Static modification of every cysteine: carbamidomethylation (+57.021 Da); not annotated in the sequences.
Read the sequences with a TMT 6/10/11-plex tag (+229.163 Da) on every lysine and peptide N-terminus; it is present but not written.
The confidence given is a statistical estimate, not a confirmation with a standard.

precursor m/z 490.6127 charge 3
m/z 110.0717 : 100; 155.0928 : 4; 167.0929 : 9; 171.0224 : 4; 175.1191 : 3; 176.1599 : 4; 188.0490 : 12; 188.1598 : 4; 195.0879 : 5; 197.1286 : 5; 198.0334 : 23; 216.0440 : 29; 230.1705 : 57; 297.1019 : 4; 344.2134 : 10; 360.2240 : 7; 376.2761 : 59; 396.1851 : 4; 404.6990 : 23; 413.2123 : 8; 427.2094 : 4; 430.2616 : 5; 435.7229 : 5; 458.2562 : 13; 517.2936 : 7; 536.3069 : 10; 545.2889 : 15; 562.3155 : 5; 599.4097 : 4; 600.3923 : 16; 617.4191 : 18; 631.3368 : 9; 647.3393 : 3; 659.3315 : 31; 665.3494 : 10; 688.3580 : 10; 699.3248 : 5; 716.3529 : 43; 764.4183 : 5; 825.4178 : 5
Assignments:
- 376.2761: y1 +K
- 617.4191: y3 +QL
- 344.2134: b1 +N
- 458.2562: b2 +N
- 545.2889: b3 +S
- 659.3315: b4 +N
- 716.3529: b5 +G
- 427.2094: b6 2+ +H
- 599.4097: y3-H2O
- 600.3923: y3-NH3
- 699.3248: b5-NH3
- 430.2616: a2
- 517.2936: a3
- 631.3368: a4
- 688.3580: a5
- 167.0929: int GH-CO
- 195.0879: int GH
- 110.0717: immonium H
- 230.1705: cleaved tag
Assignment: NNSNGHQLK, probability 99%
Mods: only the fixed ones
Chemical formula: C56[13C]8H106N18[15N]2O19
Monoisotopic mass: 1468.8152 Da
Mass error: +0.7 ppm
Share of listed intensity explained: 70%
Protein: E3 ubiquitin-protein ligase UBR4 (UBR4, Q5T4S7)
Residues: 4671-4679
Taxon: Homo sapiens
Neutral mass: 1468.816 Da
Order taken from the database: Q7-L8

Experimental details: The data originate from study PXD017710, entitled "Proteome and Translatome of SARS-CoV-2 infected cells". Taxon: Homo sapiens. The sample: run type: fraction series; material: cells; fraction: 7. enzyme=trypsin. The peptide ions were fragmented by HCD; the mass spectrometer was Q Exactive HF.